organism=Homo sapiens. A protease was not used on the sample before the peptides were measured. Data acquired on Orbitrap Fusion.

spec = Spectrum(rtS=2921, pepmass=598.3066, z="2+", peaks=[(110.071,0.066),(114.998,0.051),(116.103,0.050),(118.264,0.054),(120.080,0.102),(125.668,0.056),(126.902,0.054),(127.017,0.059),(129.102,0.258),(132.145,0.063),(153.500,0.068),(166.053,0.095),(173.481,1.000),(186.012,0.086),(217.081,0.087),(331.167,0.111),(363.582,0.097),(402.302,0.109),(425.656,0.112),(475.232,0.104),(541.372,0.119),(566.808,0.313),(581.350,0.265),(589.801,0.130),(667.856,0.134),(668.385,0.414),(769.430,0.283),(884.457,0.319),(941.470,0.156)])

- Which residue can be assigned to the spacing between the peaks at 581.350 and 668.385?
  For a gap of 87.035, the match is serine (S), with residue mass 87.032.

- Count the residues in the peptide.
  Residues: 11.

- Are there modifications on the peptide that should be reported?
  Yes. What should be reported: cyclisation to pyroglutamate on the N-terminus.

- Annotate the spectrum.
  y5 581.350, y6 668.385, y7 769.430, y8 884.457, b9 941.470, H immonium 110.071

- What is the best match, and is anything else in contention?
  (-17.03)-QSLDTSGLRHV
Match probability: 99%
Other candidates: none

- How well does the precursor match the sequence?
  Compared with the calculated m/z (598.3069), the error amounts to -0.5 ppm.